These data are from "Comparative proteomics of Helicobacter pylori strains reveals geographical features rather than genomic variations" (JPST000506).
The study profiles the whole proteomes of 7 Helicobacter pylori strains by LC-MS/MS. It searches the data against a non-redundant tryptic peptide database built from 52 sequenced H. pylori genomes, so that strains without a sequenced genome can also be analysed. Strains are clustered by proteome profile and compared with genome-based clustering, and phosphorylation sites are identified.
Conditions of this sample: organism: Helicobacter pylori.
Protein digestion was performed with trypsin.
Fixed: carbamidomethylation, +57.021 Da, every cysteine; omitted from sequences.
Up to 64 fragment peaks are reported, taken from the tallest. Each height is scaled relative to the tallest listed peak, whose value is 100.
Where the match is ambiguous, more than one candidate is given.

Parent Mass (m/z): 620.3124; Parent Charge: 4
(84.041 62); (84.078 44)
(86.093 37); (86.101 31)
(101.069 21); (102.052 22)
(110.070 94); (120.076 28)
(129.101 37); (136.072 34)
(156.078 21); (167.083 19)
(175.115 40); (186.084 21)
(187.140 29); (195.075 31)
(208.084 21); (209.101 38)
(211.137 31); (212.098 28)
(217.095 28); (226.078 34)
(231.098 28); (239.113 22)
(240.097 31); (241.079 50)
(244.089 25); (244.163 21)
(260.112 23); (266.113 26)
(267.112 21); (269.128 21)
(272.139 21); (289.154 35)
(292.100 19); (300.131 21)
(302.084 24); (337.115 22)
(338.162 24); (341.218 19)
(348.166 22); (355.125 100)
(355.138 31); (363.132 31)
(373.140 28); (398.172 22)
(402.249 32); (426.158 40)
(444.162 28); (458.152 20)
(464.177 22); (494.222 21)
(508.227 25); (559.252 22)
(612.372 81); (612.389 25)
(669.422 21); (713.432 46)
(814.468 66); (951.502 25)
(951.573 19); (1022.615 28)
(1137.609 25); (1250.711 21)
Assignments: b3-H2O 355.125, imm(H) 110.070, y7 814.468, b2-H2O 241.079, y6 713.432, y1 175.115, b4-H2O 426.158, y2 289.154, y3 402.249, b4 444.162, a2 231.098, b3 373.140, y9 1022.615, y8 951.502, y10 1137.609, y5 612.389, a1 102.052, imm(Q) 101.069, y2-NH3 272.139, y11 1250.711, internal LIN 341.218
Best match: EENAIQQENATIDAHTTPLINR
Reliability: almost certain, 99%
Molecular formula: C103H168N32O39; Theoretical neutral mass: 2477.2146 Da; Error: +2.4 ppm; Intensity explained: 40%; Cleavages seen: 12 of 21; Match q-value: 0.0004; Precursor neutral mass: 2477.220 Da; Order not fixed by the main ion series: E1-N3, I5-T11, P18-L19